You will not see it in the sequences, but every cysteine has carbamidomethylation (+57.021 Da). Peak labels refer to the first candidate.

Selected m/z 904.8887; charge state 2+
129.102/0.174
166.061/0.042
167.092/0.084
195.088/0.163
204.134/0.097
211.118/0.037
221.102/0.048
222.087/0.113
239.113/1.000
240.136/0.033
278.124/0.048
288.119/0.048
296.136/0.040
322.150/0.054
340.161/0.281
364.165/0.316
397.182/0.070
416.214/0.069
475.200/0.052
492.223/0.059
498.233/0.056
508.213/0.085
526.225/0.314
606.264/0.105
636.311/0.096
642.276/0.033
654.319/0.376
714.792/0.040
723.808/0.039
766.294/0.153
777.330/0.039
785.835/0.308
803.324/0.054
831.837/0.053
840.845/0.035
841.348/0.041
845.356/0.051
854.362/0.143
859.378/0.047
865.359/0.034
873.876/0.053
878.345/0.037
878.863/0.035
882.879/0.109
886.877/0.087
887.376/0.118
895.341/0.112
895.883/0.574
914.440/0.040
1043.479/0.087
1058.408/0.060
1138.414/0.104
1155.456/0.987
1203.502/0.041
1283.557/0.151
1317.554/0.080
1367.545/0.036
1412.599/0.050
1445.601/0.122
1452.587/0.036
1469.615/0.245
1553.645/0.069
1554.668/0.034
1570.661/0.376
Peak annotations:
| m/z | ion |
|---|---|
| 204.134 | y2 +GK |
| 364.165 | y3 +C |
| 492.223 | y4 +Q |
| 606.264 | y5 +N |
| 766.294 | y6 +C |
| 895.341 | y7 +E |
| 1058.408 | y8 +Y |
| 1155.456 | y9 +P |
| 1283.557 | y10 +K |
| 642.276 | y10 2+ |
| 1412.599 | y11 +E |
| 1469.615 | y12 +G |
| 1570.661 | y13 +T |
| 785.835 | y13 2+ |
| 854.362 | y14 2+ +H |
| 239.113 | b2 +TH |
| 340.161 | b3 +T |
| 397.182 | b4 +G |
| 526.225 | b5 +E |
| 654.319 | b6 +K |
| 914.440 | b8 +PY |
| 1043.479 | b9 +E |
| 1203.502 | b10 +C |
| 1317.554 | b11 +N |
| 1445.601 | b12 +Q |
| 803.324 | b13 2+ +C |
| 831.837 | b14 2+ +G |
| 129.102 | y1-H2O |
| 475.200 | y4-NH3 |
| 1452.587 | y12-NH3 |
| 1553.645 | y13-NH3 |
| 845.356 | y14-H2O 2+ |
| 221.102 | b2-H2O |
| 322.150 | b3-H2O |
| 508.213 | b5-H2O |
| 636.311 | b6-H2O |
| 714.792 | b12-NH3 2+ |
| 211.118 | a2 |
| 498.233 | a5 |
| 895.883 | precursor-H2O 2+ |
| 278.124 | int HTG-H2O |
| 288.119 | int TGE |
| 296.136 | int HTG |
| 416.214 | int TGEK |
| 1554.668 | y13-NH3 isotope |
Interpretation: THTGEKPYECNQCGK
Certainty: 0.99
Alternatives: -
Chemical formula: C73H113N23O27S2
Explained intensity: 85%
Backbone bonds with an ion: 14 of 14
Observed mass: 1807.763 Da
Residues whose order the peaks leave open: none

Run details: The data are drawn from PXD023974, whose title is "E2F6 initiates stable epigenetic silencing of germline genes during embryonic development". organism=Mus musculus. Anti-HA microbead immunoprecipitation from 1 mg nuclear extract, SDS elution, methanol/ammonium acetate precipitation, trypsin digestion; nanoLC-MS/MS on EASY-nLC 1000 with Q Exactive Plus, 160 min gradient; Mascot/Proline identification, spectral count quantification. Recorded for this sample: strain: E14TG2a embryonic stem cells; material: nuclear extract; genotype: 3xHA-E2F6 expressing; treatment: anti-HA immunoprecipitation. Acquisition instrument: Q Exactive Plus.